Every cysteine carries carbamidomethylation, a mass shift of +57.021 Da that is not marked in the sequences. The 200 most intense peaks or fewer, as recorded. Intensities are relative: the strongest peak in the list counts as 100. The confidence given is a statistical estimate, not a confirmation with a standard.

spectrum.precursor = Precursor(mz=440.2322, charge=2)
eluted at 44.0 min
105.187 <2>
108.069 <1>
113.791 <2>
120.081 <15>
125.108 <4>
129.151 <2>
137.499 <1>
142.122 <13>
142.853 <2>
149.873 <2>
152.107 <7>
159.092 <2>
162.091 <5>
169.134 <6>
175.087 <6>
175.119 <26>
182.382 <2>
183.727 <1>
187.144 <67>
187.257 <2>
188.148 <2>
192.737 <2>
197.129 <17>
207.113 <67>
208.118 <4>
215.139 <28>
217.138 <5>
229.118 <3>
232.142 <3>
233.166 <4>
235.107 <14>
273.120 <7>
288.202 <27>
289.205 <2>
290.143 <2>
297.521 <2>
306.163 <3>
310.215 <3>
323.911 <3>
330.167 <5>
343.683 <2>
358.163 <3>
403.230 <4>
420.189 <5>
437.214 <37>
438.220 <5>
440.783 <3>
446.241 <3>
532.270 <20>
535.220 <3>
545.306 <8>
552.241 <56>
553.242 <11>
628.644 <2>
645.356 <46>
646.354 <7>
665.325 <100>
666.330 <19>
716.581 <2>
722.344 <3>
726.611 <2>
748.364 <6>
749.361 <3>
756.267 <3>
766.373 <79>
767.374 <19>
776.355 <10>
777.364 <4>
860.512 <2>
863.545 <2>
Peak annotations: 175.119: y1 +R | 290.143: y2 +D | 437.214: y3 +F | 552.241: y4 +D | 665.325: y5 +L | 766.373: y6 +T | 215.139: b2 +LT | 273.120: y2-NH3 | 420.189: y3-NH3 | 535.220: y4-NH3 | 748.364: y6-H2O | 197.129: b2-H2O | 310.215: b3-H2O | 187.144: a2 | 229.118: LD internal | 330.167: TLD internal | 120.081: imm. F | 188.148: a2 isotope | 438.220: y3 isotope | 553.242: y4 isotope | 666.330: y5 isotope | 749.361: y6-H2O isotope | 767.374: y6 isotope
ID: LTLDFDR
Assignment confidence: secure, 99%
Formula: C39H62N10O13
Calculated mass: 878.4498 Da
Backbone bonds with an ion: 6 of 6
From protein: Carboxypeptidase N subunit 2 (Cpn2, Q9DBB9)
Observed mass: 878.450 Da
Residues whose order the peaks leave open: none

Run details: The sample was prepared from Mus musculus. The study asks how exercise training changes the proteins secreted by skeletal muscle and adipose tissue in obese male mice. Explants of extensor digitorum longus and soleus muscle, visceral and subcutaneous fat from sedentary and exercise-trained obese mice were incubated in serum-free medium, and the conditioned medium was analysed by proteomics. Conditions of this sample: material: visceral (epididymal) adipose tissue explant secretome; treatment: exercise training; health: obese; medium: EX-CELL 325 PF CHO serum-free medium. The protease used was trypsin.